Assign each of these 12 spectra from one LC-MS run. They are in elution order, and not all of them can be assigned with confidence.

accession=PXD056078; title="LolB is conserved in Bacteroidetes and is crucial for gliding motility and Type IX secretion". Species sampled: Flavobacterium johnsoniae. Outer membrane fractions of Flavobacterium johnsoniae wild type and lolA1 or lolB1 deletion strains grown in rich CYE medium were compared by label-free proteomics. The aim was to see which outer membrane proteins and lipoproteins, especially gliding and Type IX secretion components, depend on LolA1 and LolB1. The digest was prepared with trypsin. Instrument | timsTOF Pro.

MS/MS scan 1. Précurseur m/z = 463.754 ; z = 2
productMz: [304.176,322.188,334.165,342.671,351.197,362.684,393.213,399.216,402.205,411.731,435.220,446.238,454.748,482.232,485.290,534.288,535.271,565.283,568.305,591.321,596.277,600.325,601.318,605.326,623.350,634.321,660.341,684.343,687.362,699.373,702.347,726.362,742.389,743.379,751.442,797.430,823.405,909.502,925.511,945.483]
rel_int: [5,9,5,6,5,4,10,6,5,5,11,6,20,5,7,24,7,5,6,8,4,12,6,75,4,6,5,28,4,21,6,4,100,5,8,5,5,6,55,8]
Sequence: ALHAVSSGGK (90%)
Labelled peaks:
* 742.389 = y8
* 605.326 = y7
* 534.288 = y6
* 454.748 = p-H2O^2
* 435.220 = y5
* 322.188 = b3
* 304.176 = b3-H2O

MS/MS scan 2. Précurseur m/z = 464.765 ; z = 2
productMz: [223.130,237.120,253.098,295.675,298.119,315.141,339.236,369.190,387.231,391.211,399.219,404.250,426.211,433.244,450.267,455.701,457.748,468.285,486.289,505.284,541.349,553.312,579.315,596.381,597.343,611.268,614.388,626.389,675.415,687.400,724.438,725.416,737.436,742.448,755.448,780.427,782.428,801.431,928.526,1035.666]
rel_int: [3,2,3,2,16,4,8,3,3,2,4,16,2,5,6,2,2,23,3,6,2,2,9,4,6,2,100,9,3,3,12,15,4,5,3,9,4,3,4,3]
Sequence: WQPLKEK (99%)
Labelled peaks:
* 614.388 = y5
* 468.285 = internal PLKE
* 298.119 = b2-NH3
* 404.250 = y3
* 725.416 = y6-NH3
* 724.438 = y6-H2O
* 742.448 = y6
* 315.141 = b2
* 928.526 = p
* 596.381 = y5-H2O
* 782.428 = b6

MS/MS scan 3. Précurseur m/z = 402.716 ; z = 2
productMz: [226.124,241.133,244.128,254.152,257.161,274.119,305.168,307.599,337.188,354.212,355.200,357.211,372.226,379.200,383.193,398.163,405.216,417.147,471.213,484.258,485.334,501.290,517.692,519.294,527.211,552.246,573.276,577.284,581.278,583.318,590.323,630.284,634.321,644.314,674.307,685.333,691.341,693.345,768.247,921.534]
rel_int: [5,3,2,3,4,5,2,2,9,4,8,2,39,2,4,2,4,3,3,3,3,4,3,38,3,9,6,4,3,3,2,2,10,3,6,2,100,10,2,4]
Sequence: LGDFPQK (99%)
Labelled peaks:
* 691.341 = y6
* 372.226 = y3
* 519.294 = y4
* 634.321 = y5
* 355.200 = y3-NH3
* 674.307 = y6-NH3
* 257.161 = y2-H2O
* 354.212 = y3-H2O

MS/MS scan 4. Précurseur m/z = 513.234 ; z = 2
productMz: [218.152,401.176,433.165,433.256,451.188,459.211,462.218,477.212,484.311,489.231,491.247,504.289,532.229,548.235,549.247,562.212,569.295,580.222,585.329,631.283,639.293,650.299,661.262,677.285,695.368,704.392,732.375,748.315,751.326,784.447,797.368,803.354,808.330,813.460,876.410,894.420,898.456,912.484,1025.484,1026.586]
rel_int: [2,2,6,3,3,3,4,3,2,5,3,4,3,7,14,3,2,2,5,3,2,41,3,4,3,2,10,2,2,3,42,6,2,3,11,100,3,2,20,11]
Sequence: MPFTSDEAK (99%)
Labelled peaks:
* 894.420 = y8
* 797.368 = y7
* 650.299 = y6
* 549.247 = y5
* 876.410 = y8-H2O
* 548.235 = internal PFTSD
* 462.218 = y4
* 477.212 = b4
* 532.229 = y5-NH3
* 661.262 = b6-H2O
* 459.211 = b4-H2O
* 218.152 = y2
* 808.330 = b7

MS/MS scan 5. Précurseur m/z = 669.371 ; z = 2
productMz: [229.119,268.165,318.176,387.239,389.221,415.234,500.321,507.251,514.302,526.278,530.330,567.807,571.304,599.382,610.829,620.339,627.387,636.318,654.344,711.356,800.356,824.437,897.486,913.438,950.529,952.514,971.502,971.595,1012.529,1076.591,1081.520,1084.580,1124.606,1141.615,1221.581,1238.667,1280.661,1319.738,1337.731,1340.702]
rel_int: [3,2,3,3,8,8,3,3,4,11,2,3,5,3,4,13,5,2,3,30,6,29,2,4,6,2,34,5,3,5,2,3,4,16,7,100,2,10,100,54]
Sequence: VPGLFIGQHAGGGK (99%)
Labelled peaks:
* 1238.667 = y13
* 1337.731 = p
* 971.502 = y10
* 711.356 = y8
* 824.437 = y9
* 1141.615 = y12
* 526.278 = y6
* 415.234 = internal PGLF
* 389.221 = y5
* 571.304 = y12^2
* 627.387 = b6
* 514.302 = b5
* 1124.606 = y12-NH3
* 318.176 = y4
* 1084.580 = y11
* 654.344 = y7
* 567.807 = b12^2
* 268.165 = internal PGL

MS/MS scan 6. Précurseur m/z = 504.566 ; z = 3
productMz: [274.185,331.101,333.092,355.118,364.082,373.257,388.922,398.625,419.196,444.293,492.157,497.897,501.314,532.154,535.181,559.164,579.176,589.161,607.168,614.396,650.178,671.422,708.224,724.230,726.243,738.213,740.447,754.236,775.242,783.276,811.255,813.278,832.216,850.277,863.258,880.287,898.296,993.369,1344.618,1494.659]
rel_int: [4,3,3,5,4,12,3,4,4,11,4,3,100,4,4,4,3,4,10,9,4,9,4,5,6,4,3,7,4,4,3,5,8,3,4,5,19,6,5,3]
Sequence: ADFDNTM[+15.9949]AQEVVR (60%); none of these (40%)
Labelled peaks:
* 373.257 = y3
* 993.369 = b9-NH3
* 274.185 = y2

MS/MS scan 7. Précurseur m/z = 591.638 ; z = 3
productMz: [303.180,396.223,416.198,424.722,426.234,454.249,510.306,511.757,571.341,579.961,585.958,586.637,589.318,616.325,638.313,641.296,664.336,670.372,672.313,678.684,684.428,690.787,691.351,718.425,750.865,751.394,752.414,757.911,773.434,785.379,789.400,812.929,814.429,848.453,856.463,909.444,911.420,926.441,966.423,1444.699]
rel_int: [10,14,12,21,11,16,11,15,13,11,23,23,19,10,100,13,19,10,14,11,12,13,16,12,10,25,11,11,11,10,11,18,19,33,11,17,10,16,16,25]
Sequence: NGLKPWDNPLNETFK (90%)
Labelled peaks:
* 638.313 = y5
* 848.453 = y7
* 751.394 = y6
* 585.958 = p-NH3^3
* 424.722 = y7^2
* 511.757 = b9^2
* 672.313 = y11-NH3^2
* 396.223 = b4-NH3
* 510.306 = b5
* 616.325 = b11-H2O^2

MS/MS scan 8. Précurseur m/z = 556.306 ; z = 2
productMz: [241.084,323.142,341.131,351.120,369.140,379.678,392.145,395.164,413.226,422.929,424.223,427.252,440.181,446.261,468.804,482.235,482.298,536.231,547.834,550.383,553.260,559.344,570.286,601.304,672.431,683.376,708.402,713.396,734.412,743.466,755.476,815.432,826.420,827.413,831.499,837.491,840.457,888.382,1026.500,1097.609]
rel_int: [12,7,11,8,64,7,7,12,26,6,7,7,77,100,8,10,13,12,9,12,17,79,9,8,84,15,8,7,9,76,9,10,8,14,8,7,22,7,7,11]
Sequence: [-17.0265]-QEQALLGIEK (99%)
Labelled peaks:
* 446.261 = y4
* 672.431 = y6
* 559.344 = y5
* 440.181 = b4
* 743.466 = y7
* 369.140 = b3
* 553.260 = b5
* 536.231 = b5-NH3
* 241.084 = b2

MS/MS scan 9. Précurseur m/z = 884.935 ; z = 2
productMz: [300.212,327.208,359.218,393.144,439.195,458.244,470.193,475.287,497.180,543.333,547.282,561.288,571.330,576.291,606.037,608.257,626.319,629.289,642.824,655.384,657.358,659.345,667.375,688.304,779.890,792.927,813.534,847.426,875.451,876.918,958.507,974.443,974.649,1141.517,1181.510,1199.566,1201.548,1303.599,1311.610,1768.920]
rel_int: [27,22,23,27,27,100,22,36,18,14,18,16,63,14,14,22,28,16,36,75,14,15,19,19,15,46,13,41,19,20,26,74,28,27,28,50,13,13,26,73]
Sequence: NVLMLGYMNEESLQK (90%)
Labelled peaks:
* 458.244 = b4
* 571.330 = b5
* 847.426 = y7
* 475.287 = y4
* 1181.510 = y10-NH3
* 1141.517 = y9
* 1311.610 = y11
* 327.208 = b3
* 543.333 = a5

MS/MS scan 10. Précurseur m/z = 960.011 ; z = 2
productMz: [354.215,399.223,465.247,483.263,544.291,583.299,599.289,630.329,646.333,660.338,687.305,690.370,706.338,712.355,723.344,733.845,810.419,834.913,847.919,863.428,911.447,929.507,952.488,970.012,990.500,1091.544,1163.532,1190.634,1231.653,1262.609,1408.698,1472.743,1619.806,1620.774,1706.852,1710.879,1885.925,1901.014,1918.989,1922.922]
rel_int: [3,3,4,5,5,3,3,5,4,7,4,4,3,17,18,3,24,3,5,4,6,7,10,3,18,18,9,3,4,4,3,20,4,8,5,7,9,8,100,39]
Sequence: LVSFPANVTPGLSQADFR (90%)
Labelled peaks:
* 1918.989 = p
* 810.419 = y15^2
* 1472.743 = y14
* 723.344 = y6
* 1091.544 = y10
* 990.500 = y9
* 712.355 = b7-NH3
* 929.507 = b9
* 1706.852 = y16
* 1619.806 = y15
* 1190.634 = y11

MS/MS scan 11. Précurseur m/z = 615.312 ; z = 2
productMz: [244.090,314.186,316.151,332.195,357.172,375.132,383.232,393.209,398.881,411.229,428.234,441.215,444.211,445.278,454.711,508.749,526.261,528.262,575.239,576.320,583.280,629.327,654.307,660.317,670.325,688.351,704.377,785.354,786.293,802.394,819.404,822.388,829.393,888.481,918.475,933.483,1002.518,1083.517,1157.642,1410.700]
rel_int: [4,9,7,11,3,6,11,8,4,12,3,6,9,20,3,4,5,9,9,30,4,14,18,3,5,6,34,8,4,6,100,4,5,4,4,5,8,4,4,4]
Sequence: [-17.0265]-QVSIDQMLQGK (99%)
Labelled peaks:
* 819.404 = y7
* 704.377 = y6
* 576.320 = y5
* 445.278 = y4
* 654.307 = b6
* 411.229 = b4
* 332.195 = y3
* 383.232 = a4
* 314.186 = y3-H2O
* 444.211 = internal SIDQ
* 393.209 = b4-H2O
* 785.354 = b7
* 316.151 = internal SID
* 375.132 = internal DQM
* 526.261 = b5
* 1083.517 = b10

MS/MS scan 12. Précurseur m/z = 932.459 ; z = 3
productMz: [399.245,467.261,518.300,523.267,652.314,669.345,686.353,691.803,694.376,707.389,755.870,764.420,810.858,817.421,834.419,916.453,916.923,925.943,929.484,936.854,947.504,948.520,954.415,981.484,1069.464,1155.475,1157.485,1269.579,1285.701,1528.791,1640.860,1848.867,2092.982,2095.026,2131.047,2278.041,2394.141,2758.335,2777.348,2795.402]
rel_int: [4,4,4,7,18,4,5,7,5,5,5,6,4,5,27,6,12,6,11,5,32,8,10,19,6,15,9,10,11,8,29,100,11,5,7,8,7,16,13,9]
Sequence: FSIGINAMLPIQQNLSNGNMEANYR (90%)
Labelled peaks:
* 1848.867 = y16
* 947.504 = b9
* 1640.860 = b15
* 834.419 = b8
* 981.484 = y17^2
* 652.314 = y5
* 1155.475 = y10
* 1285.701 = b12
* 2092.982 = y18
* 929.484 = b9-H2O
* 954.415 = y8
* 2278.041 = y20
* 691.803 = y12^2
* 523.267 = y4
* 686.353 = b7-NH3
* 467.261 = internal PIQQ
* 810.858 = y14-H2O^2
* 518.300 = b5